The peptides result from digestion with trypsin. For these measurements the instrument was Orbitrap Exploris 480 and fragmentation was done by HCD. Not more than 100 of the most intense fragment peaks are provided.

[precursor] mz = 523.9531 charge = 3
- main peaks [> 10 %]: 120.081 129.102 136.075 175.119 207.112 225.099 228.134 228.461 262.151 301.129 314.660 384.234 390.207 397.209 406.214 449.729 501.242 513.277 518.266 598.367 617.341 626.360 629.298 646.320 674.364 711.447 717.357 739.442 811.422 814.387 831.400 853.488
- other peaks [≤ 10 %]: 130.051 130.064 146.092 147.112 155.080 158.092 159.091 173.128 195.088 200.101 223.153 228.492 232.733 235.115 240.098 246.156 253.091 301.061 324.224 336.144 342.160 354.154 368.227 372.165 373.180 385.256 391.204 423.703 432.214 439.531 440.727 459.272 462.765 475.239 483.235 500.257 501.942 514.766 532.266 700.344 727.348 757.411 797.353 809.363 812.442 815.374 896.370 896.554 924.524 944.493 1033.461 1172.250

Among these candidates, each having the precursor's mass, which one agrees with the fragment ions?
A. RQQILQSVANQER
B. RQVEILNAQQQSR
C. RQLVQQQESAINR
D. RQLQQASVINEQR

Answer: B
Per candidate, the matched b and y ions number 3 for A, 15 for B, 1 for C and 3 for D.

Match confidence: 0.99
Assignments: y1 at 175.119 | y2 at 262.151 | y3 at 390.207 | y4 at 518.266 | y5 at 646.320 | y6 at 717.357 | y7 at 831.400 | y8 at 944.493 | b3 at 384.234 | b4 at 513.277 | b5 at 626.360 | b6 at 739.442 | b7 at 853.488 | b8 at 924.524 | b8++ at 462.765 | y1-NH3 at 158.092 | y3-NH3 at 373.180 | y4-H2O at 500.257 | y4-NH3 at 501.242 | y5-NH3 at 629.298 | y5-H2O++ at 314.660 | y6-NH3 at 700.344 | y7-NH3 at 814.387 | a5 at 598.367 | a6 at 711.447 | int AQ at 200.101 | int QV at 228.134